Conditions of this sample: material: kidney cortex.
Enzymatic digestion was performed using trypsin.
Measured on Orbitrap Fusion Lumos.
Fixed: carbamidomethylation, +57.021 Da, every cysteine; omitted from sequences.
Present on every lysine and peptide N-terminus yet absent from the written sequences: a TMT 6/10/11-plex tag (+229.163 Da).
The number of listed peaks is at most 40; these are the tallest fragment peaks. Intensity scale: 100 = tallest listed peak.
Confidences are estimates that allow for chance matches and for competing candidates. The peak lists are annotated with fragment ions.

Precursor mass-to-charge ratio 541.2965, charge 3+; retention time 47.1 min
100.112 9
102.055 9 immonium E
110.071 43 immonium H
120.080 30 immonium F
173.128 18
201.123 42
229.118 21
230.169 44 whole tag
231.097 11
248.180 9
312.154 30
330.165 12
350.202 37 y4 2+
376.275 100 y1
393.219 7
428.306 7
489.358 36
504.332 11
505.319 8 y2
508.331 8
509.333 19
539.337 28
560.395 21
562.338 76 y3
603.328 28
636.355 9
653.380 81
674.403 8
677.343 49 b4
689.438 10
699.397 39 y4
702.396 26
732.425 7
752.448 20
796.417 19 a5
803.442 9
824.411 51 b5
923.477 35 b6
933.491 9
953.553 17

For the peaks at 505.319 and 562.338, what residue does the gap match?
The two peaks differ by 57.019; this matches glycine (G), residue mass 57.021.

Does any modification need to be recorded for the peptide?
No.

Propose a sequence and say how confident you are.
FEGNFVHGEK
Match confidence: 0.99

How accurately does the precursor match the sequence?
The calculated m/z is 541.2961, so the error is +0.7 ppm.

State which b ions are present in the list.
b4, b5 and b6.